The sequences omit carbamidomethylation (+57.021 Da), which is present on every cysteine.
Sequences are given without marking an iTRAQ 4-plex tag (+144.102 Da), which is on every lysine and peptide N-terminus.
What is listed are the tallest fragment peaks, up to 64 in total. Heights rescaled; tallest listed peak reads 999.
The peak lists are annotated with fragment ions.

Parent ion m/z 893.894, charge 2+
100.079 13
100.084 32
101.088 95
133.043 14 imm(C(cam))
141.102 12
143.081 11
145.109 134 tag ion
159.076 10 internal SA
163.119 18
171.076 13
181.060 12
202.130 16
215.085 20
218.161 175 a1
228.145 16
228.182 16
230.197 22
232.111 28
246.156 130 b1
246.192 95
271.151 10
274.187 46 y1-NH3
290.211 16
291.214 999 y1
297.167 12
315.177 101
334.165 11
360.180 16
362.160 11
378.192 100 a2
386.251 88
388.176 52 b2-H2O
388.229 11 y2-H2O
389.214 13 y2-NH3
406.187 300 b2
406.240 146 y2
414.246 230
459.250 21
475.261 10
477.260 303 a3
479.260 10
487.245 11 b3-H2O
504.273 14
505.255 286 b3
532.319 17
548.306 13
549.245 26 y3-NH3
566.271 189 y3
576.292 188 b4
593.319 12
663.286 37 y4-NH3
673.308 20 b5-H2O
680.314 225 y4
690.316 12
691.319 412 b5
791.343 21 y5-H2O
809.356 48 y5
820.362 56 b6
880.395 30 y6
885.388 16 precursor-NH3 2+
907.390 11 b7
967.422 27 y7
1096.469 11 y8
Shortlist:
- TCVADESAENCDK - 0.99
Chemical formula: C64[13C]6H115N19[15N]2O29S2
Calculated mass: 1785.7753 Da
Share of listed intensity explained: 80%
Bonds covered: 12 of 12
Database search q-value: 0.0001
Protein's organism: Homo sapiens
Measured neutral mass: 1785.773 Da
Residues the ladder does not order: none

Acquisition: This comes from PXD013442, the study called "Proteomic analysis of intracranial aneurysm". The sample under study is from Homo sapiens. Experimental condition: material: brain vessel tissue; groups in itraq mix: control and three intracranial aneurysm subgroups (pooled). Cleavage enzyme: trypsin. Acquired on LTQ Orbitrap with HCD.